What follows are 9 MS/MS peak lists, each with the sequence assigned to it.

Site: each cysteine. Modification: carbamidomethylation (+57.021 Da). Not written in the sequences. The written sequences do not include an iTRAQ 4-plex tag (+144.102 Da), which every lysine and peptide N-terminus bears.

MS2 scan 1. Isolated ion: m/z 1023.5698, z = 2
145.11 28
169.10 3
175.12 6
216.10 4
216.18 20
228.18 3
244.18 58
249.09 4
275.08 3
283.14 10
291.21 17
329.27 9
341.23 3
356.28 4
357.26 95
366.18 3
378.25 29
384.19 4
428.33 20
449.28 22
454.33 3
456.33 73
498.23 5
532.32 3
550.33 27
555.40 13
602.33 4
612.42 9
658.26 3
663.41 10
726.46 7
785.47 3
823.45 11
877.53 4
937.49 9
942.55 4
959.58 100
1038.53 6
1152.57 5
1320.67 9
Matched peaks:
291.21 → y1
378.25 → y2
449.28 → y3
550.33 → y4
663.41 → y5
823.45 → y6
937.49 → y7
1038.53 → y8
1152.57 → y9
1320.67 → y11
244.18 → b1
357.26 → b2
456.33 → b3
555.40 → b4
612.42 → b5
726.46 → b6
532.32 → y4-H2O
877.53 → b8-NH3
216.18 → a1
329.27 → a2
428.33 → a3
169.10 → PA internal
216.10 → NT internal
275.08 → NC internal
283.14 → NPA internal
384.19 → PANT internal
498.23 → PANTN internal
658.26 → PANTNC internal
145.11 → cleaved tag
Possible sequences:
1. VIVVGNPANTNCLTASK (prob. 0.99)
Mods: only the fixed ones; Theoretical neutral mass: 2045.1183 Da; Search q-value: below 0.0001; Taxon: Mus musculus; Measured neutral mass: 2045.125 Da; Order not shown by the fragments: P7-A8

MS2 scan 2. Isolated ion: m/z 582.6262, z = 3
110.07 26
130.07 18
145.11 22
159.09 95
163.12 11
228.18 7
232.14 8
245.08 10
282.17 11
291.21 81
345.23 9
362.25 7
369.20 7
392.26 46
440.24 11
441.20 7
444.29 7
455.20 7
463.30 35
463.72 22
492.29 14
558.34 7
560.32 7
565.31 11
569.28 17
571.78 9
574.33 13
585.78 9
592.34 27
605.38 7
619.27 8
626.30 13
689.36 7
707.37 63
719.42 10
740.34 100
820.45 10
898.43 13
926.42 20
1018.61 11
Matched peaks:
291.21 → y1
392.26 → y2
463.30 → y3
592.34 → y4
707.37 → y5
820.45 → y6
282.17 → b1
369.20 → b2
440.24 → b3
569.28 → b4
626.30 → b5
740.34 → b6
926.42 → b7
463.72 → b7++
574.33 → y4-H2O
689.36 → y5-H2O
455.20 → b7-NH3++
898.43 → a7
245.08 → DE internal
110.07 → immonium H
159.09 → immonium W
145.11 → cleaved tag
Possible sequences:
1. HSAEGNWIDEATK (prob. 0.99)
Mods: only the fixed ones; Theoretical neutral mass: 1744.8624 Da; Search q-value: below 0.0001; Taxon: Mus musculus; Measured neutral mass: 1744.857 Da; Order not shown by the fragments: none

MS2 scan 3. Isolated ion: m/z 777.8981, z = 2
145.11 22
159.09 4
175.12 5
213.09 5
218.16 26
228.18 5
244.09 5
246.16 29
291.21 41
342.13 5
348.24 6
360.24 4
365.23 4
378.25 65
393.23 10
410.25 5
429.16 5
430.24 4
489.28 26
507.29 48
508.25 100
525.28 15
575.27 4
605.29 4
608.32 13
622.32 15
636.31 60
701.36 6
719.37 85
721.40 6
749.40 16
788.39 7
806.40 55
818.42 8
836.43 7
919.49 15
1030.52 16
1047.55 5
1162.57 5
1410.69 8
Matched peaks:
291.21 → y1
378.25 → y2
507.29 → y3
622.32 → y4
719.37 → y5
806.40 → y6
919.49 → y7
1047.55 → y8
1162.57 → y9
246.16 → b1
393.23 → b2
508.25 → b3
636.31 → b4
749.40 → b5
836.43 → b6
360.24 → y2-H2O
489.28 → y3-H2O
605.29 → y4-NH3
701.36 → y5-H2O
788.39 → y6-H2O
1030.52 → y8-NH3
818.42 → b6-H2O
218.16 → a1
365.23 → a2
608.32 → a4
721.40 → a5
213.09 → PD internal
244.09 → DQ internal
342.13 → PDE internal
429.16 → SPDE internal
145.11 → cleaved tag
Possible sequences:
1. TFDQLSPDESK (prob. 0.99)
Mods: only the fixed ones; Theoretical neutral mass: 1553.7817 Da; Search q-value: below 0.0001; Taxon: Mus musculus; Measured neutral mass: 1553.782 Da; Order not shown by the fragments: none

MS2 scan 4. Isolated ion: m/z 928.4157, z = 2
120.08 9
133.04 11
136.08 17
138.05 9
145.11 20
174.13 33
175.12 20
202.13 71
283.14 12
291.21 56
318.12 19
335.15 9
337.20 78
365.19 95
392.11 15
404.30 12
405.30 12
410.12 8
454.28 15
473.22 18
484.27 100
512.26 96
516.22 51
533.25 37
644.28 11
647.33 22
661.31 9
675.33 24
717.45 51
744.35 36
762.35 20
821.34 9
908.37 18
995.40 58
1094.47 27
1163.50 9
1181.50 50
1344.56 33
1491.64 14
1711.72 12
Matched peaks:
175.12 → y1
335.15 → y2
533.25 → y4
661.31 → y5
821.34 → y6
908.37 → y7
995.40 → y8
1094.47 → y9
1181.50 → y10
1344.56 → y11
1491.64 → y12
202.13 → b1
365.19 → b2
512.26 → b3
675.33 → b4
762.35 → b5
318.12 → y2-NH3
516.22 → y4-NH3
644.28 → y5-NH3
1163.50 → y10-H2O
744.35 → b5-H2O
174.13 → a1
337.20 → a2
484.27 → a3
647.33 → a4
120.08 → immonium F
133.04 → immonium C(cam)
136.08 → immonium Y
145.11 → cleaved tag
Possible sequences:
1. GYFYSVSSCQPTCR (prob. 0.99)
Mods: only the fixed ones; Theoretical neutral mass: 1854.8151 Da; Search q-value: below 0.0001; Taxon: Mus musculus; Measured neutral mass: 1854.817 Da; Order not shown by the fragments: P11-T12

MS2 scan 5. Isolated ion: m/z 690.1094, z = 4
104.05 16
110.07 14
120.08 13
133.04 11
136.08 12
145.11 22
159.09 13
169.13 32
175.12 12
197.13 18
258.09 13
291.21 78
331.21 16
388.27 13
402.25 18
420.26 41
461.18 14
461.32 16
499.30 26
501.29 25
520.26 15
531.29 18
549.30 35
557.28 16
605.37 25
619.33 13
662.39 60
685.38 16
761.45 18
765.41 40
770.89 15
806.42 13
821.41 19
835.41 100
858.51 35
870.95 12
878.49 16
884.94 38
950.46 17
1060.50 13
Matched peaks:
291.21 → y1
420.26 → y2
549.30 → y3
662.39 → y4
761.45 → y5
858.51 → y6
501.29 → b3
770.89 → b11++
835.41 → b12++
557.28 → b12+++
884.94 → b13++
950.46 → b14++
402.25 → y2-H2O
531.29 → y3-H2O
169.13 → PV-CO internal
197.13 → PV internal
104.05 → immonium M
110.07 → immonium H
136.08 → immonium Y
159.09 → immonium W
145.11 → cleaved tag
Possible sequences:
1. VWAHYEERPVEEVMPVLEEK (prob. 0.99)
Mods: only the fixed ones; Theoretical neutral mass: 2756.4087 Da; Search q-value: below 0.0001; Taxon: Mus musculus; Measured neutral mass: 2756.408 Da; Order not shown by the fragments: V1-A3, H4-E11

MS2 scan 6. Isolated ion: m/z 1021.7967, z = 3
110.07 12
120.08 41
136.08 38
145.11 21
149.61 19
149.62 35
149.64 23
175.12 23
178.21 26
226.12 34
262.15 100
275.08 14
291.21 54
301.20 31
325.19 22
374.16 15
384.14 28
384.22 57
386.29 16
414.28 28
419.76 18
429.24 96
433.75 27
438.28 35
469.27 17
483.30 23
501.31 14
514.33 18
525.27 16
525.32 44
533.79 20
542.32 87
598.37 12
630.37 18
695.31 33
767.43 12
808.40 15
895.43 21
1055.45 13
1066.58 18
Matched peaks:
175.12 → y1
262.15 → y2
695.31 → y6
808.40 → y7
895.43 → y8
1055.45 → y9
429.24 → b2
542.32 → b3
767.43 → b5
384.22 → b5++
433.75 → b6++
469.27 → b7++
1066.58 → b8
533.79 → b8++
514.33 → a3
226.12 → PQ internal
275.08 → CN internal
325.19 → PQV internal
525.27 → PQVAE internal
110.07 → immonium H
120.08 → immonium F
136.08 → immonium Y
145.11 → cleaved tag
Possible sequences:
1. FHIPQVAEFYGATECNCSLGNFDSR (prob. 0.99)
Mods: only the fixed ones; Theoretical neutral mass: 3062.3773 Da; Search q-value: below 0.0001; Taxon: Mus musculus; Measured neutral mass: 3062.368 Da; Order not shown by the fragments: F1-H2, P4-Q5, F9-N16, G20-D23

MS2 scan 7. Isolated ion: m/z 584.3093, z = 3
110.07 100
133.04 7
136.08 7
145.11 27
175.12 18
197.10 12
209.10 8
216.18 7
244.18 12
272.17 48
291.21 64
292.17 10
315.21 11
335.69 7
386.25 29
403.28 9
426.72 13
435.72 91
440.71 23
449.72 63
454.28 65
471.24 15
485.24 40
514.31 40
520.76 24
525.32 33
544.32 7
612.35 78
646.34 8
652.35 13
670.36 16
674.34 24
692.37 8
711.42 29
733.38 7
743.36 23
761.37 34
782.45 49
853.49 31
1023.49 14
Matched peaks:
291.21 → y1
454.28 → y2
525.32 → y3
612.35 → y4
711.42 → y5
782.45 → y6
853.49 → y7
244.18 → b1
315.21 → b2
386.25 → b3
514.31 → b4
674.34 → b5
761.37 → b6
449.72 → b7++
485.24 → b8++
520.76 → b9++
743.36 → b6-H2O
440.71 → b7-H2O++
1023.49 → b9-NH3
216.18 → a1
646.34 → a5
733.38 → a6
209.10 → HA internal
110.07 → immonium H
133.04 → immonium C(cam)
136.08 → immonium Y
145.11 → cleaved tag
Possible sequences:
1. VAAQCSHAAVSAYK (prob. 0.99)
Mods: only the fixed ones; Theoretical neutral mass: 1749.9076 Da; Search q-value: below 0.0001; Taxon: Mus musculus; Measured neutral mass: 1749.906 Da; Order not shown by the fragments: none

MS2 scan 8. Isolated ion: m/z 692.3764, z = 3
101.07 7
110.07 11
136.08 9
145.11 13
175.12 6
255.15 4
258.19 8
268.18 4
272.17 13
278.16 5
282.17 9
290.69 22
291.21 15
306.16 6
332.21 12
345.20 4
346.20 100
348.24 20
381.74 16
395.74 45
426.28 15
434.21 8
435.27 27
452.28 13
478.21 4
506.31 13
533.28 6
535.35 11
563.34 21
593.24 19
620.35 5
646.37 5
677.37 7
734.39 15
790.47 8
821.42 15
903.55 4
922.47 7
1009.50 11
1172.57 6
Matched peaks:
291.21 → y1
348.24 → y2
435.27 → y3
506.31 → y4
620.35 → y5
677.37 → y6
734.39 → y7
821.42 → y8
922.47 → y9
1009.50 → y10
1172.57 → y11
258.19 → b1
426.28 → b3
563.34 → b4
282.17 → b4++
346.20 → b5++
790.47 → b6
395.74 → b6++
903.55 → b7
452.28 → b7++
535.35 → a4
306.16 → PAH internal
434.21 → PAHQ internal
533.28 → PAHQV internal
646.37 → PAHQVL internal
101.07 → immonium Q
110.07 → immonium H
136.08 → immonium Y
145.11 → cleaved tag
Possible sequences:
1. IPAHQVLYSTSGGNASGK (prob. 0.99)
Mods: only the fixed ones; Theoretical neutral mass: 2074.1051 Da; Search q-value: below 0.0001; Taxon: Mus musculus; Measured neutral mass: 2074.107 Da; Order not shown by the fragments: P2-A3

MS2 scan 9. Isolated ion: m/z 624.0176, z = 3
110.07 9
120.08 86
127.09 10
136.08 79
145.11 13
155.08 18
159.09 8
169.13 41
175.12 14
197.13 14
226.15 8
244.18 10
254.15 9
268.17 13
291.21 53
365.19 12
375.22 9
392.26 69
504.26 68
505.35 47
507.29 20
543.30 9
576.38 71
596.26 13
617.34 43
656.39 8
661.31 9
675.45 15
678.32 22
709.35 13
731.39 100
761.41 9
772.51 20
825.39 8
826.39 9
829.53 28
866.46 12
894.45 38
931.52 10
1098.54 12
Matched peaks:
291.21 → y1
392.26 → y2
505.35 → y3
576.38 → y4
675.45 → y5
772.51 → y6
829.53 → y7
244.18 → b1
375.22 → b2
504.26 → b3
617.34 → b4
731.39 → b5
894.45 → b6
1098.54 → b8
866.46 → a6
127.09 → GP-CO internal
155.08 → GP internal
169.13 → PV-CO internal
197.13 → PV internal
254.15 → GPV internal
268.17 → PVA internal
120.08 → immonium F
136.08 → immonium Y
145.11 → cleaved tag
Possible sequences:
1. VMEINYFGPVALTK (prob. 0.99)
Mods: only the fixed ones; Theoretical neutral mass: 1869.0314 Da; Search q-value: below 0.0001; Taxon: Mus musculus; Measured neutral mass: 1869.031 Da; Order not shown by the fragments: none

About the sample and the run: Biological source: Mus musculus. Sample details: material: sperm; itraq mix: Cmtm4 knockout and wild type. Enzyme used for proteolysis: trypsin. Note that the instrument was Q Exactive.